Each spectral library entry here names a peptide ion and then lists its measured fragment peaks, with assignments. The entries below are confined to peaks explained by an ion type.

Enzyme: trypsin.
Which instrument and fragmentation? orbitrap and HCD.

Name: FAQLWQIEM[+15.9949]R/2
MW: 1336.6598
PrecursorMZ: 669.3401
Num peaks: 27
101.071 65 imm Q
102.055 6 imm E
104.053 7 imm M
120.081 100 imm F
159.092 34 imm W
175.120 20 y1+
191.119 30 a2+
219.114 26 b2+
258.159 11 y2-CH4SO+
313.188 5 int. AQL
319.178 4 a3+
322.156 6 y2+
347.173 39 b3+
387.201 8 y3-CH4SO+
428.231 7 int. QLW
451.198 9 y3+
500.285 13 y4-CH4SO+
564.283 11 y4+
628.345 29 y5-CH4SO+
675.315 4 y5-NH3+
692.342 18 y5+
814.425 62 y6-CH4SO+
878.423 26 y6+
927.510 37 y7-CH4SO+
991.512 9 y7+
1055.571 13 y8-CH4SO+
1126.611 5 y9-CH4SO+
Match probability: 0.99

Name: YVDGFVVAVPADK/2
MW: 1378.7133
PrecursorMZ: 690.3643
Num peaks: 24
120.081 29 imm F
129.103 24 y1-H2O+
130.087 11 y1-NH3+
136.076 100 imm Y
141.103 7 int. PA-CO
143.119 4 int. VA-CO
147.114 18 y1+
169.098 10 int. PA
169.134 3 int. VP-CO
171.114 4 int. VA
197.130 5 int. VP
235.145 37 a2+
262.141 9 y2+
263.140 6 b2+
270.182 6 int. VVA
284.124 7 int. PAD
320.126 13 int. DGF
333.178 4 y3+
419.195 9 int. VDGF
430.232 48 y4+
529.300 6 y5+
600.337 4 y6+
699.406 5 y7+
798.477 3 y8+
Match probability: 0.99

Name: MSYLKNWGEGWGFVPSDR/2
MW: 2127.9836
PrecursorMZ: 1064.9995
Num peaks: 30
104.053 4 imm M
120.081 18 imm F
136.076 100 imm Y
159.092 15 imm W
175.119 47 y1+
185.092 5 int. PS
201.069 8 b2-H2O+
219.080 16 b2+
242.187 10 int. LK
244.092 5 int. GEG
249.160 5 int. YL-CO
251.104 8 int. SY
277.155 4 int. YL
301.130 8 int. NW
364.133 38 b3-H2O+
364.189 4 int. SYL
382.143 19 b3+
457.205 13 y4-NH3+
474.231 50 y4+
573.297 6 y5+
720.373 8 y6+
737.360 6 b6+
777.393 17 y7+
1020.489 21 y9+
1149.508 7 b10-NH3+
1206.554 36 y11+
1392.627 31 y12+
1506.680 39 y13+
1617.741 4 y14-NH3+
1634.764 15 y14+
Match probability: 0.99

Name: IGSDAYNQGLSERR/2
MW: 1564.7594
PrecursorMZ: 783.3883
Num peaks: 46
112.087 15 imm R-NH3
136.076 25 imm Y
143.118 7 a2+
171.114 24 b2+
175.120 57 y1+
203.067 5 int. SD
207.114 6 int. AY-CO
235.108 5 int. AY
242.078 5 int. GSD-H2O
243.109 5 int. NQ
258.146 7 b3+
260.089 18 int. GSD
274.104 10 int. SDA
313.210 5 y2-H2O+
314.194 7 y2-NH3+
331.126 28 int. GSDA
331.221 25 y2+
355.163 7 b4-H2O+
373.173 17 b4+
416.215 10 a5+
426.201 5 b5-H2O+
444.209 8 b5+
480.256 5 y8++
530.269 15 y4-NH3+
547.294 6 y4+
561.788 10 y9++
588.794 7 y10-NH3++
597.308 100 y10++
654.822 8 y11++
698.338 9 y12++
700.377 33 y6-NH3+
717.402 11 y6+
726.848 26 y13++
774.385 15 precursor-H2O++
774.879 37 precursor-NH3++
828.435 18 y7-NH3+
845.467 6 y7+
942.481 40 y8-NH3+
959.509 12 y8+
1105.546 19 y9-NH3+
1122.575 5 y9+
1176.581 10 y10-NH3+
1291.611 5 y11-NH3+
1391.670 9 b13+
1392.663 10 b13+ isotope
1435.664 19 y13-NH3+
Match probability: 0.99